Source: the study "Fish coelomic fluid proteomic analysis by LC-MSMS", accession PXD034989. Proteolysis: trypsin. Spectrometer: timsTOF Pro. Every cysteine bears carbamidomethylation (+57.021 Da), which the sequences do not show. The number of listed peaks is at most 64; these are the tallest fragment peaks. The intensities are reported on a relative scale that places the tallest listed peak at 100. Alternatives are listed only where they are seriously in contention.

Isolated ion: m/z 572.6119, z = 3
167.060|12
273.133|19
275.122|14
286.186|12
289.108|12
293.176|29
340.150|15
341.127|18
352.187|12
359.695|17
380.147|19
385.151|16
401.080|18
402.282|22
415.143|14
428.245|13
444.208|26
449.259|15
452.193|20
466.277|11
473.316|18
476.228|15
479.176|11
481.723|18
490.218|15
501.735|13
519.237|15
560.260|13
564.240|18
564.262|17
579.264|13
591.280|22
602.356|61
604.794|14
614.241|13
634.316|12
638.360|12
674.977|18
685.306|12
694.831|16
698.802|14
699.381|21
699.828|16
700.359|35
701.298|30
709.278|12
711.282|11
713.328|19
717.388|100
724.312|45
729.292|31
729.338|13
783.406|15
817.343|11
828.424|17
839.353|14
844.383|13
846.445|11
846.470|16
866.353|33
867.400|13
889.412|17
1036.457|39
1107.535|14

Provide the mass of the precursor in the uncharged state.
The calculation (m/z − 1.00728) × 3 returns 1714.814 Da.

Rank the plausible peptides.
KYDTTDFQDEAVKR, probability 0.99

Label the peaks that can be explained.
* 717.388 = y6
* 602.356 = y5
* 724.312 = b6
* 700.359 = y6-NH3
* 402.282 = y3
* 591.280 = b5-H2O
* 699.381 = y6-H2O
* 473.316 = y4
* 828.424 = y7-NH3
* 490.218 = b4-H2O
* 1107.535 = y9
* 604.794 = y10++
* 698.802 = b12-NH3++
* 428.245 = int. EAVK
* 286.186 = y2-NH3

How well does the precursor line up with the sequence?
Calc. m/z 572.6127, error -1.4 ppm.

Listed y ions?
y3, y4, y5, y6, y9 and y10.

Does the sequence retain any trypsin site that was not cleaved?
2 (after K1 and K13).